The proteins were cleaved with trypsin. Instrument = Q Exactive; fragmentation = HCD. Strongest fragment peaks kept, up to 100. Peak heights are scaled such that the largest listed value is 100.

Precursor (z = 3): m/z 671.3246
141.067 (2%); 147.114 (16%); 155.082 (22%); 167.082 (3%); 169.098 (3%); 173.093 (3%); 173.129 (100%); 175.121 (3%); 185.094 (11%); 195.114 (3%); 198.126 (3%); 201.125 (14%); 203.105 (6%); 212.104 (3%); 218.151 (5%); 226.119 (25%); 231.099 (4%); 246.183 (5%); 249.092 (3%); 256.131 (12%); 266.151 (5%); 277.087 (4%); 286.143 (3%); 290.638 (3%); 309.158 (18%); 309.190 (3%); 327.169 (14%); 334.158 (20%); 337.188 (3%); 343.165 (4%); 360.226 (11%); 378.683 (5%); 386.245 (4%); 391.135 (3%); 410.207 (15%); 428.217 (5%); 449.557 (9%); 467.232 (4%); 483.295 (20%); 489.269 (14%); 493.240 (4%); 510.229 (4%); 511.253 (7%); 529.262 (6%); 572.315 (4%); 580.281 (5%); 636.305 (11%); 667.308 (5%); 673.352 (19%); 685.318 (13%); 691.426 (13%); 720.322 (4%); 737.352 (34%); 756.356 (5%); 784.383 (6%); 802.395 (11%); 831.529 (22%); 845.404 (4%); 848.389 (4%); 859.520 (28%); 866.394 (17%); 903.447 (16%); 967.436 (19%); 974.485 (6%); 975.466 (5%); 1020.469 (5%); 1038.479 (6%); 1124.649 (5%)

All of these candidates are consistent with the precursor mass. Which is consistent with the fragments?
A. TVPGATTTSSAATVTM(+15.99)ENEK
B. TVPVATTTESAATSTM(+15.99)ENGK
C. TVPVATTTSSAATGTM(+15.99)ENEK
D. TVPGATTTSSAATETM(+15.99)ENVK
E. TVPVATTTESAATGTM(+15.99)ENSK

(D)

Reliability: very strong, 99%
Explained peaks: 147.11 [y(1)], 246.18 [y(2)], 360.23 [y(3)], 489.27 [y(4)], 636.31 [y(5)], 737.35 [y(6)], 866.39 [y(7)], 967.44 [y(8)], 1038.48 [y(9)], 201.13 [b(2)], 903.45 [b(10)], 974.49 [b(11)], 673.35 [y(6)-CH4SO], 720.32 [y(6)-NH3], 802.40 [y(7)-CH4SO], 848.39 [y(7)-H2O], 1020.47 [y(9)-H2O], 337.19 [b(4)-H2O], 173.13 [a(2)], 155.08 [PG internal], 173.09 [AT internal], 185.09 [TT-H2O internal], 203.11 [TT internal], 226.12 [PGA internal], 231.10 [TE internal], 249.09 [TM(+15.99) internal], 277.09 [M(+15.99)E internal], 327.17 [PGAT internal], 343.17 [ENV internal], 428.22 [PGATT internal], 529.26 [PGATTT internal]